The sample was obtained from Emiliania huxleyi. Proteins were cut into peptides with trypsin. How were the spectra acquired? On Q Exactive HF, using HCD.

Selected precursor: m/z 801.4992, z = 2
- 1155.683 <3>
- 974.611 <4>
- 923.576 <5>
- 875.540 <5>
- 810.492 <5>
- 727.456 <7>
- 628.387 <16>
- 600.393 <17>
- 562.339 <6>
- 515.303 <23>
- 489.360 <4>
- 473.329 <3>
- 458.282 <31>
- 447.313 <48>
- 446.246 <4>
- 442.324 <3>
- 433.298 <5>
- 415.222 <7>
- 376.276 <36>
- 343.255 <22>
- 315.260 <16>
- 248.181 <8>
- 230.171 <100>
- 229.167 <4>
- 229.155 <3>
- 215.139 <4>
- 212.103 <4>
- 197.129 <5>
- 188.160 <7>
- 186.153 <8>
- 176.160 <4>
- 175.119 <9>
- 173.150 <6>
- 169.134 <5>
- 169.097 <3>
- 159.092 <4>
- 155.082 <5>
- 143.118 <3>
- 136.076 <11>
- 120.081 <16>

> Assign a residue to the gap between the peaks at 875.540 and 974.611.
The residue matching the gap of 99.071 is valine (V), residue mass 99.068.

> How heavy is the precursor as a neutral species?
1600.984 Da; that is (m/z − 1.00728) times 2.

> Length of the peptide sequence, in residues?
It has 11 residues.

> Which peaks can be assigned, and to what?
intact tag at 230.17, y2 at 447.31, y1 at 376.28, b2 at 458.28, b3 at 515.30, b1 at 343.26, a4 at 600.39, a1 at 315.26, b4 at 628.39, b5 at 727.46, y3 at 562.34, b7-H2O at 923.58, b6-H2O at 810.49, int. TL-H2O at 197.13, y6 at 875.54, int. TL at 215.14, y7 at 974.61, b9 at 1155.68

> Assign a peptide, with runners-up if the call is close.
[TMT6plex]-LDGIVTLVDAK[TMT6plex] 99%

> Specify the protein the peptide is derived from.
CobW C-terminal domain-containing protein (EMIHUDRAFT_465373, R1BIX8), residues 140 to 150; it is shared, with other genes numbering 3.

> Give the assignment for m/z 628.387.
m/z: 628.387 | Ion: b4 | Description: the first 4 residues (LDGI), charge 1+